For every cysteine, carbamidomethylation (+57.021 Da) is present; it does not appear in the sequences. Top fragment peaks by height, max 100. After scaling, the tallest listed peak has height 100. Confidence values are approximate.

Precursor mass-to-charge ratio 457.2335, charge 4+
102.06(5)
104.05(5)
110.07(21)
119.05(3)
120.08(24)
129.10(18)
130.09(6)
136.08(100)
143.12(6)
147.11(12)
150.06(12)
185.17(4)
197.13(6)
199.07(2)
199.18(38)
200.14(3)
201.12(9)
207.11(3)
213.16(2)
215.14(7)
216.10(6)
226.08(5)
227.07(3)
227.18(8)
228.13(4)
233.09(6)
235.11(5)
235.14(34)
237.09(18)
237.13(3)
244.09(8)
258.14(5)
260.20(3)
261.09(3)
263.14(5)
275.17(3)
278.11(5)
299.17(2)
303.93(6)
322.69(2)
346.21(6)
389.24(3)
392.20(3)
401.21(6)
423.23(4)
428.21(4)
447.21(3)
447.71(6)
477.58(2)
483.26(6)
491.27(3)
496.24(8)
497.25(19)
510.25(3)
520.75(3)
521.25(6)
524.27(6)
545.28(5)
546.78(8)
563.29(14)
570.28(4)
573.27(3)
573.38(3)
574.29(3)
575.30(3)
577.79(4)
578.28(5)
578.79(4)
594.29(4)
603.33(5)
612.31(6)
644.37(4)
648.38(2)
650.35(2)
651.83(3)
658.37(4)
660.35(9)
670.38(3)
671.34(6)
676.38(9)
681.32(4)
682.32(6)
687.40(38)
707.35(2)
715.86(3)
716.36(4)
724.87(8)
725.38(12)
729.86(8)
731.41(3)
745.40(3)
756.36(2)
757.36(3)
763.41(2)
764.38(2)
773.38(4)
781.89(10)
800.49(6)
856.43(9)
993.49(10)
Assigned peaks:
147.11	y1 +K
275.17	y2 +Q
346.21	y3 +A
483.26	y4 +H
612.31	y5 +E
856.43	y7 +MI
993.49	y8 +H
497.25	y8^2
546.78	y9^2 +V
603.33	y10^2 +L
660.35	y11^2 +N
724.87	y12^2 +E
781.89	y13^2 +N
263.14	b2 +VY
129.10	y1-H2O
130.09	y1-NH3
258.14	y2-NH3
651.83	y11-NH3^2
715.86	y12-H2O^2
716.36	y12-NH3^2
773.38	y13-NH3^2
235.14	a2
185.17	internal LV-CO
200.14	internal NL-CO
213.16	internal LV
216.10	internal NE-CO
226.08	internal NE-H2O
228.13	internal NL
244.09	internal NE
278.11	internal YN
102.06	E immonium
104.05	M immonium
110.07	H immonium
136.08	Y immonium
Sequence: VYNENLVHMIEHAQK isolated at M+1 (confidence 90%)
Formula: C80H125N23O24S | Monoisotopic mass: 1823.8989 Da | Intensity explained: 47%

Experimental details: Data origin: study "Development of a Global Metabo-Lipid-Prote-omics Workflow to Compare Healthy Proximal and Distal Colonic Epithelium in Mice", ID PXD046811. This sample is of Mus musculus origin. Experimental condition: genotype: wild type; health: healthy. Protease for the digest: trypsin. Instrument: Q Exactive HF-X (fragmentation by HCD).